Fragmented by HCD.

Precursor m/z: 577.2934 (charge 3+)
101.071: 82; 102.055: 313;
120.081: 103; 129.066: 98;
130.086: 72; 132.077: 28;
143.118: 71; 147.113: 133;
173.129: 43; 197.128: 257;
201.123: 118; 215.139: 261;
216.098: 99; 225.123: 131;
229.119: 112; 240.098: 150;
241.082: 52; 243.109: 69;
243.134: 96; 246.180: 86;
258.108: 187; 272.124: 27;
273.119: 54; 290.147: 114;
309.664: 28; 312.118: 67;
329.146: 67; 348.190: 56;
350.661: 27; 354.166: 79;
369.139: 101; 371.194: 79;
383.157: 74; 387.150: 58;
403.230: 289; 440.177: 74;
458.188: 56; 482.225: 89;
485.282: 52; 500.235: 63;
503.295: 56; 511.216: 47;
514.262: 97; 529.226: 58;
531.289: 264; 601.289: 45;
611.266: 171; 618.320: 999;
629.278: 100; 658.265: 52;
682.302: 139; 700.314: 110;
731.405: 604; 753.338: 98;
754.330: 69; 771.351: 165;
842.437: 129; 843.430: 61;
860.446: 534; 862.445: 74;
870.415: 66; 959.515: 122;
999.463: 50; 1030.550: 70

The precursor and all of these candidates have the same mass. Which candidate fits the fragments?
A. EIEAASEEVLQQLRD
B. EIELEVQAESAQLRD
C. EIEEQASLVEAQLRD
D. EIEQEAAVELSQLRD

D, EIEQEAAVELSQLRD. Counting the matched b and y ions gives 5 for A, 4 for B, 7 for C and 16 for D.

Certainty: firm, 99%
Peak annotations:
Imm-Q 101.071
a1 102.055
internal-LS-CO 173.129
internal-LS 201.123
a2 215.139
internal-SQ 216.098
b2-H2O 225.123
internal-VE 229.119
internal-EQ-H2O 240.098
b2 243.134
internal-EQ 258.108
internal-EAA 272.124
y2-NH3 273.119
y2 290.147
y5++ 309.664
internal-QEA 329.146
b3-H2O 354.166
internal-EQE-H2O 369.139
internal-IEQ 371.194
internal-EQE 387.150
y3 403.230
internal-EQEA 458.188
b4-H2O 482.225
internal-SQLR 485.282
b4 500.235
y4-NH3 514.262
y4 531.289
y5-NH3 601.289
b5-H2O 611.266
y5 618.320
b5 629.278
b6-H2O 682.302
b6 700.314
y6 731.405
b7-H2O 753.338
b7-NH3 754.330
b7 771.351
y7-H2O 842.437
y7 860.446
b8 870.415
y8 959.515
b9 999.463
y9 1030.550